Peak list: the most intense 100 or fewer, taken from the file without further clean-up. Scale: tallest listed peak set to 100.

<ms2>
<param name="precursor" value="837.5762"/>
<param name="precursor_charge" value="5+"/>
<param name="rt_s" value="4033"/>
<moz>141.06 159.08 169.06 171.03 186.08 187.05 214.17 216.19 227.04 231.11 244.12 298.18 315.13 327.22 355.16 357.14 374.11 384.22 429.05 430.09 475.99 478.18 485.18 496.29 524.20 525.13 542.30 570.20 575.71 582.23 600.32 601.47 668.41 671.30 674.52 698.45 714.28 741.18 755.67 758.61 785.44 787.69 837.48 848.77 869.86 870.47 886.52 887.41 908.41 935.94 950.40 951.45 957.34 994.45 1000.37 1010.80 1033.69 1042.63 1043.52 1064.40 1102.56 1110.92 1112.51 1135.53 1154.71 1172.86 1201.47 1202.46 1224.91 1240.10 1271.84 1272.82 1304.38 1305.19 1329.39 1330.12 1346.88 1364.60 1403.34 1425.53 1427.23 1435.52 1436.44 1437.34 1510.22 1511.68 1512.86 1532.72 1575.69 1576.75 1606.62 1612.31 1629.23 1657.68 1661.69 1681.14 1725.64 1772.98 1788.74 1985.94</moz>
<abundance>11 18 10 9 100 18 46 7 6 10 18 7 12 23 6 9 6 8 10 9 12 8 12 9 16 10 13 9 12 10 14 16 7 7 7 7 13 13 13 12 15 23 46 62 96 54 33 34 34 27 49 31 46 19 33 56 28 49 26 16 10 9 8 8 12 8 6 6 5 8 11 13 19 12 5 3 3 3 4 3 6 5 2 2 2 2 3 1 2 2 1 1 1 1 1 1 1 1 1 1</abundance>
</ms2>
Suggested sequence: NVLGWQDANSTEFDPTTSHPVVVDM[+15.9949]PEHNPGQM[+15.9949]GGTMR
Certainty: likely
Other possibilities: NVLGWQDANSTEFDPTTSHPVVVDM[+15.9949]PEHNPGQMGGTM[+15.9949]R (unlikely)
Too few site-determining ions to place the modification firmly.
Organism: Homo sapiens
Peaks accounted for, taking the likeliest candidate: imm W = 159.08 | a(2) = 186.08 | b(2) = 214.17 | b(3) = 327.22 | b(4) = 384.22 | y(9)^2 = 475.99 | a(5) = 542.30 | b(5) = 570.20 | y(11)^2 = 601.47 | y(6) = 668.41 | b(6) = 698.45 | y(13)^2 = 714.28 | y(20)^3 = 741.18 | a(7) = 785.44 | y(24)^3 = 869.86 | y(25)^3 = 908.41 | y(9) = 950.40 | y(9) M+1 = 951.45 | y(26)^3 = 957.34 | y(27)^3 = 1000.37 | y(19)^2 = 1042.63 | y(10) = 1064.40 | y(20)^2 = 1110.92 | y(21)^2 = 1154.71 | y(11) = 1201.47 | y(24)^2 = 1304.38 | y(26)^2 = 1435.52 | y(16) = 1788.74

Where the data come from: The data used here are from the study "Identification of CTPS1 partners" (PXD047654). Origin (species): Homo sapiens. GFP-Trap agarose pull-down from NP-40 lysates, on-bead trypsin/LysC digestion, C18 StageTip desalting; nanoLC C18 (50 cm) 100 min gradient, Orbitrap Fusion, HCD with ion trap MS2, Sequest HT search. Experimental condition: strain: HEK293T; material: cells; extract: GFP-Trap immunoprecipitate, on-bead tryptic digest. Enzyme: trypsin. Spectra were acquired by HCD fragmentation; the instrument was Orbitrap Fusion. Fragment masses are of low resolution, good to about 0.5 m/z.